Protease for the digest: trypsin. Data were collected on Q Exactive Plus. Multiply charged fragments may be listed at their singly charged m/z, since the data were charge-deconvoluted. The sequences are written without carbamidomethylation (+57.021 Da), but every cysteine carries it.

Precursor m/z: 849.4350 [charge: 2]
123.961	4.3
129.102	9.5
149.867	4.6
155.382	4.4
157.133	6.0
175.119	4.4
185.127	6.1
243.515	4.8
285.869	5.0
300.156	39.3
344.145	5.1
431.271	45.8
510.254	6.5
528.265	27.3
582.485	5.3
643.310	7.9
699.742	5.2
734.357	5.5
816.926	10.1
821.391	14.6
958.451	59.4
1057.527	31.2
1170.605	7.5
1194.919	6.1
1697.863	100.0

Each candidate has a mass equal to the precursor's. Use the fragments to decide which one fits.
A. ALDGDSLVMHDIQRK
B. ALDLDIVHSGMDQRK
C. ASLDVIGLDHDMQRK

Chosen: B (ALDLDIVHSGMDQRK). b and y ions with a match: 3 for A, 10 for B and 1 for C.

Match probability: 99%
Peak labels: 129.10 is y1-H2O, 157.13 is a2, 185.13 is b2, 300.16 is b3, 344.15 is int DLD, 431.27 is y3, 510.25 is b5-H2O, 528.27 is b5, 643.31 is y11++, 734.36 is y6, 821.39 is y7, 958.45 is y8, 1057.53 is y9, 1170.61 is y10, 1697.86 is precursor